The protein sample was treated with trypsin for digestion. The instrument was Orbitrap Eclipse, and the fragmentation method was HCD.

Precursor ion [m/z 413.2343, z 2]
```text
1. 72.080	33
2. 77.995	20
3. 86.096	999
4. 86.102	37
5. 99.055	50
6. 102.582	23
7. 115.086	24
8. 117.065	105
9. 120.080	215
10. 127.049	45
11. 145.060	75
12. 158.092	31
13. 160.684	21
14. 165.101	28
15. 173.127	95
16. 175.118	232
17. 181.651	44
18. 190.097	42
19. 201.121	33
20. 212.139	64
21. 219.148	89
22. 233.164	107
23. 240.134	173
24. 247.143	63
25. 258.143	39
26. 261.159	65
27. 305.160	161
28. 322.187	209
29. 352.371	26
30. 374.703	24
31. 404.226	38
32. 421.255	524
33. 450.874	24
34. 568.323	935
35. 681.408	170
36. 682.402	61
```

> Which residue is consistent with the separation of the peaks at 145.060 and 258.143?
The distance between the peaks is 113.083, which fits the residue mass of leucine or isoleucine (L/I), 113.084.

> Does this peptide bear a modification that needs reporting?
None.

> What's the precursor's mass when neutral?
It comes to 824.454 Da, via (m/z − 1.00728) × 2.

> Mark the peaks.
72.080 -> imm. V, 86.096 -> imm. L/I, 117.065 -> a2, 120.080 -> imm. F, 127.049 -> b2-H2O, 145.060 -> b2, 158.092 -> y1-NH3, 173.127 -> int(SL-CO), 175.118 -> y1, 201.121 -> int(SL), 219.148 -> int(FV-CO), 233.164 -> int(LF-CO), 240.134 -> b3-H2O, 247.143 -> int(FV), 258.143 -> b3, 261.159 -> int(LF), 305.160 -> y2-NH3, 322.187 -> y2, 404.226 -> precursor-H2O++, 421.255 -> y3, 568.323 -> y4, 681.408 -> y5

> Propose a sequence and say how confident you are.
GSLFVFR
Estimated probability: 0.99